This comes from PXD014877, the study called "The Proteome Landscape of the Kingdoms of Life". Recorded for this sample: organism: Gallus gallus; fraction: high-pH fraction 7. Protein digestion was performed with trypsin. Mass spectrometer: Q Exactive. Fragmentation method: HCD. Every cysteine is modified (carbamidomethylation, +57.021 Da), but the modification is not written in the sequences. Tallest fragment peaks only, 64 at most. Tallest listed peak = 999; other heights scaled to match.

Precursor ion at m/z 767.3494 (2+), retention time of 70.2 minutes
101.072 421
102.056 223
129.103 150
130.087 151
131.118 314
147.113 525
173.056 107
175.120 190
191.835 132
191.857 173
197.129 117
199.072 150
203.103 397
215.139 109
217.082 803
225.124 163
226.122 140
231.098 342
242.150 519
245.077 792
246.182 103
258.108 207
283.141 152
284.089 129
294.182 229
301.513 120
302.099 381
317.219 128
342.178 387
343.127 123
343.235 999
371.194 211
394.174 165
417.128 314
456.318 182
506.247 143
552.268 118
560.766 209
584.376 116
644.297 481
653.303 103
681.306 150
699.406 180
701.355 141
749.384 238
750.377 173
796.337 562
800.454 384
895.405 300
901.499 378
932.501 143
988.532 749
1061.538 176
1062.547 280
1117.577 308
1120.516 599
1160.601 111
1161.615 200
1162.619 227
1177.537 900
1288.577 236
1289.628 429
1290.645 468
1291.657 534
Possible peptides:
#1 DEGDESTTDQLPVK (confidence 99%)
Formula: C62H100N16O29; Theoretical neutral mass: 1532.6842 Da; Precursor error: +0.0 ppm; Share of listed intensity explained: 41%; Bond coverage: 12 of 13; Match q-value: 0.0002; Source protein: Myosin IXB (MYO9B, A0A8V1AFP8); Organism: Gallus gallus; Order not shown by the fragments: D1-E2
Explained peaks:
101.072 421 imm. Q
102.056 223 imm. E
129.103 150 y(1)-H2O
130.087 151 y(1)-NH3
131.118 314 ?
147.113 525 y(1)
173.056 107 ?
175.120 190 ?
191.835 132 ?
191.857 173 ?
197.129 117 ?
199.072 150 ?
203.103 397 ?
215.139 109 ?
217.082 803 a(2)
225.124 163 ?
226.122 140 ?
231.098 342 ?
242.150 519 ?
245.077 792 b(2)
246.182 103 y(2)
258.108 207 ?
283.141 152 ?
284.089 129 b(3)-H2O
294.182 229 ?
301.513 120 ?
302.099 381 b(3)
317.219 128 ?
342.178 387 ?
343.127 123 ?
343.235 999 y(3)
371.194 211 ?
394.174 165 ?
417.128 314 b(4)
456.318 182 y(4)
506.247 143 ?
552.268 118 ?
560.766 209 ?
584.376 116 y(5)
644.297 481 ?
653.303 103 ?
681.306 150 ?
699.406 180 y(6)
701.355 141 ?
749.384 238 ?
750.377 173 ?
796.337 562 ?
800.454 384 y(7)
895.405 300 ?
901.499 378 y(8)
932.501 143 ?
988.532 749 y(9)
1061.538 176 ?
1062.547 280 ?
1117.577 308 y(10)
1120.516 599 ?
1160.601 111 ?
1161.615 200 ?
1162.619 227 ?
1177.537 900 ?
1288.577 236 ?
1289.628 429 y(12)
1290.645 468 ?
1291.657 534 ?